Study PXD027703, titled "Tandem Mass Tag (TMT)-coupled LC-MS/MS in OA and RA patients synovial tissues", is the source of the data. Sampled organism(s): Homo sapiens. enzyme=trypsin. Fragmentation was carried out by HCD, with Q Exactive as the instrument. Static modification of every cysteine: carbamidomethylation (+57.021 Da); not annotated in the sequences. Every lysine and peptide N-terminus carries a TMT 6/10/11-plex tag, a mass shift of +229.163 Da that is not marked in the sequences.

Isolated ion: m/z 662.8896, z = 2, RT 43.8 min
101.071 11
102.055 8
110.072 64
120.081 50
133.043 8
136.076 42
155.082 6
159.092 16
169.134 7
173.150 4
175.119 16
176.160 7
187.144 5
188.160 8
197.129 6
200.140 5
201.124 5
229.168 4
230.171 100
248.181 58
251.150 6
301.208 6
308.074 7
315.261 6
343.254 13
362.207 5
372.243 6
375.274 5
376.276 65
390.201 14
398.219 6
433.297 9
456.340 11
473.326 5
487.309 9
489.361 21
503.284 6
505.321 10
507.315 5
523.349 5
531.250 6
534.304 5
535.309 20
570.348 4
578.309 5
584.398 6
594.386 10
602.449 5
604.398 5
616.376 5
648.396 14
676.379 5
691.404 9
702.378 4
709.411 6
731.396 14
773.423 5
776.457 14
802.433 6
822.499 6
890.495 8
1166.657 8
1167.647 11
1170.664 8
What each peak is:
376.276	y1 +K
523.349	y2 +F
594.386	y3 +A
709.411	y4 +D
822.499	y5 +L
390.201	b1 +C
503.284	b2 +I
616.376	b3 +L
731.396	b4 +D
802.433	b5 +A
691.404	y4-18
362.207	a1
120.081	immonium F
133.043	immonium C(cam)
230.171	tag ion
Proposed sequence: CILDAFK (almost certain)
Monoisotopic mass: 1323.7626 Da
Precursor mass error: +1.5 ppm
Matched intensity: 37%
Bond coverage: 6 of 6
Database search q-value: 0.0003
Protein: Antiviral innate immune response receptor RIG-I (RIGI, O95786)
Position in protein: 680-686
Organism: Homo sapiens
Neutral mass: 1323.765 Da
Residues the ladder does not order: none